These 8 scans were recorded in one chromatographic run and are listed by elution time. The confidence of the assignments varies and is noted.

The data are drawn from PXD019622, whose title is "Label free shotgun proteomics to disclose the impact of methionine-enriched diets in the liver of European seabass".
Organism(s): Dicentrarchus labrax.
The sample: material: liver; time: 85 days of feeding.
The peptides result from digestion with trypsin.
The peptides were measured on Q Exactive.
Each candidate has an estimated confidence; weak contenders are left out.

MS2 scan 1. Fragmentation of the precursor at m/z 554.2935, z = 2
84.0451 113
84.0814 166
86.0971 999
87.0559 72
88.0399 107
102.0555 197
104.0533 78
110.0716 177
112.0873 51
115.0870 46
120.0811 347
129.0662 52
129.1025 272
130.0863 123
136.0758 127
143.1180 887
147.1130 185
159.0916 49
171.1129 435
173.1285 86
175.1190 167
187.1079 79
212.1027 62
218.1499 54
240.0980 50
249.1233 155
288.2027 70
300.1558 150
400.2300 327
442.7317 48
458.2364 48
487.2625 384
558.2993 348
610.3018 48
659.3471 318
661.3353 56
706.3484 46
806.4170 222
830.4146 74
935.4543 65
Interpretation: GIEFTASPAGR isolated at M+2, strong, 90%
Modified residues: none
Calculated mass: 1104.5564 Da
Explained intensity: 71%
Bonds covered: 7 of 10
Peak annotations: y1 (175.1190); y4 (400.2300); y5 (487.2625); y6 (558.2993); y7 (659.3471); y8 (806.4170); y9 (935.4543); b2 (171.1129); b3 (300.1558); a2 (143.1180); internal-AG (129.0662); internal-FT (249.1233); immonium E-H2O (84.0451); immonium L/I (86.0971); immonium E (102.0555); immonium R-NH3 (112.0873); immonium F (120.0811)

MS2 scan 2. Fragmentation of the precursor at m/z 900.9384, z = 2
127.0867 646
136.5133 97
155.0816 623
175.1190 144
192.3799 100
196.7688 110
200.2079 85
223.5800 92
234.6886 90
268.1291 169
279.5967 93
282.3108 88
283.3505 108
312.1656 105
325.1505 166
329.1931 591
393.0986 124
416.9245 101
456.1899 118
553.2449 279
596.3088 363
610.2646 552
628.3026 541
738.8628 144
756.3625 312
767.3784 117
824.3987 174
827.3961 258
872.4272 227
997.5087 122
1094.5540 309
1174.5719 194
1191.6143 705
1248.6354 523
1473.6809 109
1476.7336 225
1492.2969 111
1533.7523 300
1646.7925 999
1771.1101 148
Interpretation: GPP(+15.99)GPMGPPGLAGAP(+15.99)GEPGR, moderate, 75% or anything else, very weak, 25%
Peak annotations: y1 (175.1190); y3 (329.1931); y6 (628.3026); y8 (756.3625); y9 (827.3961); y11 (997.5087); y12 (1094.5540); y13 (1191.6143); y13++ (596.3088); y14 (1248.6354); y16 (1476.7336); y16++ (738.8628); y17 (1533.7523); y17++ (767.3784); y18 (1646.7925); y19++ (872.4272); b2 (155.0816); b3 (268.1291); b4 (325.1505); b6 (553.2449); b7 (610.2646); y3-NH3 (312.1656); a2 (127.0867); internal-P(+15.99)GPMG (456.1899)

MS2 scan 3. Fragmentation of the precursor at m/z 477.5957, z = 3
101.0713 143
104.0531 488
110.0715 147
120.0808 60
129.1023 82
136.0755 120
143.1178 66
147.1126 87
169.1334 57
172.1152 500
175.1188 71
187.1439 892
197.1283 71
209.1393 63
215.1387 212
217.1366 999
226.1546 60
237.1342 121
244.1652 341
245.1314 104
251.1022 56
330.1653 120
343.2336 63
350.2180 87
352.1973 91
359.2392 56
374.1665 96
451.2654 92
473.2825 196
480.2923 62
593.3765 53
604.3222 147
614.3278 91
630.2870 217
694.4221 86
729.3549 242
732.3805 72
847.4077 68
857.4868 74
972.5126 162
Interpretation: MITLDYTIHVPK, very strong, 99%
Modified residues: none
Calculated mass: 1429.7639 Da
Explained intensity: 69%
Bonds covered: 9 of 11
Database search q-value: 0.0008
Peak annotations: y1 (147.1126); y2 (244.1652); y3 (343.2336); y4 (480.2923); y5 (593.3765); y6 (694.4221); y7 (857.4868); y8 (972.5126); b2 (245.1314); y1-H2O (129.1023); y2-H2O (226.1546); a2 (217.1366); internal-VP-CO (169.1334); internal-IT-CO (187.1439); internal-VP (197.1283); internal-HV-CO (209.1393); internal-IT (215.1387); internal-HV (237.1342); internal-TLD (330.1653); internal-IHV (350.2180); internal-TIH (352.1973); internal-TIHV (451.2654); immonium M (104.0531); immonium H (110.0715); immonium Y (136.0755)

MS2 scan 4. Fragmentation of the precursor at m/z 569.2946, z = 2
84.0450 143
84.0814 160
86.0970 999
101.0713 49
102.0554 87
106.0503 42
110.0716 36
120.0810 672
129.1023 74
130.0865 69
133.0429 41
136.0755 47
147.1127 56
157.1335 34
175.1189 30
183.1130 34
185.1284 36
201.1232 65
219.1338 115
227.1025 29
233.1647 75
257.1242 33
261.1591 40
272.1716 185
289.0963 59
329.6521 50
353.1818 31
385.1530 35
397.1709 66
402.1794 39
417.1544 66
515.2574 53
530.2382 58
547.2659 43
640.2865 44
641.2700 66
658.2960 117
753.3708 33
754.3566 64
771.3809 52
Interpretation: QLC(+57.02)QQLFLS isolated at M+1, very strong, 99%
Modified residues: carbamidomethylation on C3
Calculated mass: 1135.5696 Da
Explained intensity: 72%
Bonds covered: 6 of 8
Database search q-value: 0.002
Peak annotations: y1 (106.0503); y2 (219.1338); b3 (402.1794); b4 (530.2382); b5 (658.2960); b6 (771.3809); y2-H2O (201.1232); b3-NH3 (385.1530); b5-H2O (640.2865); b5-NH3 (641.2700); b6-H2O (753.3708); b6-NH3 (754.3566); a1 (101.0713); internal-LF-CO (233.1647); internal-QQ (257.1242); internal-LF (261.1591); internal-C(+57.02)Q (289.0963); internal-C(+57.02)QQ (417.1544); immonium Q-NH3 (84.0450); immonium L/I (86.0970); immonium F (120.0810); immonium C(cam) (133.0429)

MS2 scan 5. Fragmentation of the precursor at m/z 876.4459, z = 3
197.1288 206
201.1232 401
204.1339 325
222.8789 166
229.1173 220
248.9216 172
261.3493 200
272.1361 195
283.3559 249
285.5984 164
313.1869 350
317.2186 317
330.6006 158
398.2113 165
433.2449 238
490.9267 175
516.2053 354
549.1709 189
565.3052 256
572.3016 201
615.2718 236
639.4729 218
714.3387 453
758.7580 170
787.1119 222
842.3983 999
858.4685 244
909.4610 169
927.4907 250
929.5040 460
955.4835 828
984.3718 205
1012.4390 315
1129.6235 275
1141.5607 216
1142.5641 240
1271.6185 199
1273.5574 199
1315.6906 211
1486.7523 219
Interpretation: DREDVVQIWNGNASLANEANILGK isolated at M+1, strong, 85% or DREDVVQIWN(+0.98)GNASLANEANILGK, very weak, 10%
Modified residues: none
Calculated mass: 2625.3147 Da
Explained intensity: 53%
Bonds covered: 12 of 23
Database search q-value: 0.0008
Peak annotations for the leading candidate: y2 (204.1339); y3 (317.2186); y8 (858.4685); y9 (929.5040); y11 (1129.6235); b2 (272.1361); b4 (516.2053); b5 (615.2718); b6 (714.3387); b7 (842.3983); b8 (955.4835); b9 (1141.5607); a8 (927.4907); internal-SL (201.1232); b9 13C (1142.5641)

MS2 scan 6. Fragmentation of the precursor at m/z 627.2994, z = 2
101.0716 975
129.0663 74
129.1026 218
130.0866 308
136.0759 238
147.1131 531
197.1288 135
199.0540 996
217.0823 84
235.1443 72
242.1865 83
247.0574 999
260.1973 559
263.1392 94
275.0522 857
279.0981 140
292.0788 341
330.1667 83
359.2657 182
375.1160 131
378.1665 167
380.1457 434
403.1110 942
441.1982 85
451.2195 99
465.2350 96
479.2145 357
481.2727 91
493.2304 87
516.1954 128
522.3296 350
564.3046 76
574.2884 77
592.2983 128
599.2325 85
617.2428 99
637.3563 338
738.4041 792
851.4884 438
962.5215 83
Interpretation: C(+39.99)MQLTDYVIK, moderate, 75% or anything else, very weak, 25%
Peak annotations: y1 (147.1131); y2 (260.1973); y3 (359.2657); y4 (522.3296); y5 (637.3563); y6 (738.4041); y7 (851.4884); b2 (275.0522); b3 (403.1110); b4 (516.1954); b5 (617.2428); y1-H2O (129.1026); y1-NH3 (130.0866); y2-H2O (242.1865); y8-NH3 (962.5215); y8-H2O++ (481.2727); b5-H2O (599.2325); a2 (247.0574); a3 (375.1160); internal-TD (217.0823); internal-YV-CO (235.1443); internal-YV (263.1392); internal-DY (279.0981); internal-LTD (330.1667); internal-DYV (378.1665); internal-TDY (380.1457); internal-TDYV (479.2145); internal-LTDY (493.2304); immonium Q (101.0716); immonium Y (136.0759)

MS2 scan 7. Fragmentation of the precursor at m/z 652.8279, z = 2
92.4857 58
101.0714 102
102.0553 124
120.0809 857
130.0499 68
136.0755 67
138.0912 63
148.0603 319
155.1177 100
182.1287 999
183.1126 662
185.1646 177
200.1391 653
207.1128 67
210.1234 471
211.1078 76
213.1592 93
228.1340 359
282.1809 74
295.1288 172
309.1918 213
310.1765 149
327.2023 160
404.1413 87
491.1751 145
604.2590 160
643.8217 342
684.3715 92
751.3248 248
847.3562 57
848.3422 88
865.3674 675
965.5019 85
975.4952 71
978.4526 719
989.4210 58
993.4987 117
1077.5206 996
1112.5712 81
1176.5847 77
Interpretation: unassigned

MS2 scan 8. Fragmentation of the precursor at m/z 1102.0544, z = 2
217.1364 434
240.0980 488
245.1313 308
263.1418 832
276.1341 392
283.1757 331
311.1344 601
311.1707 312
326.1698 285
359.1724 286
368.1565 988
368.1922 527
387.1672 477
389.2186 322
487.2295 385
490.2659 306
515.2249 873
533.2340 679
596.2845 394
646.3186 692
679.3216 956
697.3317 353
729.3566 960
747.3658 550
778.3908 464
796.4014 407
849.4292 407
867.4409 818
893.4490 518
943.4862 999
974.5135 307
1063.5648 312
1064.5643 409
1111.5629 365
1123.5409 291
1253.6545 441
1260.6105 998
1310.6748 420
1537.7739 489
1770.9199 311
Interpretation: EQAGFITPVPGGVGPMTVAMLM, strong, 90%
Modified residues: none
Calculated mass: 2202.0887 Da
Explained intensity: 57%
Bonds covered: 7 of 21
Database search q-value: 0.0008
Peak annotations: y2 (263.1418); y13 (1260.6105); b5 (533.2340); b6 (646.3186); b7 (747.3658); b9 (943.4862); b13 (1253.6545); b14 (1310.6748); y2-H2O (245.1313); b2-H2O (240.0980); b3-H2O (311.1344); b4-H2O (368.1565); b5-H2O (515.2249); b7-H2O (729.3566); internal-AGF (276.1341); internal-VPGG (311.1707); internal-PGGVG (368.1922); internal-GPMT (387.1672); internal-AGFI (389.2186)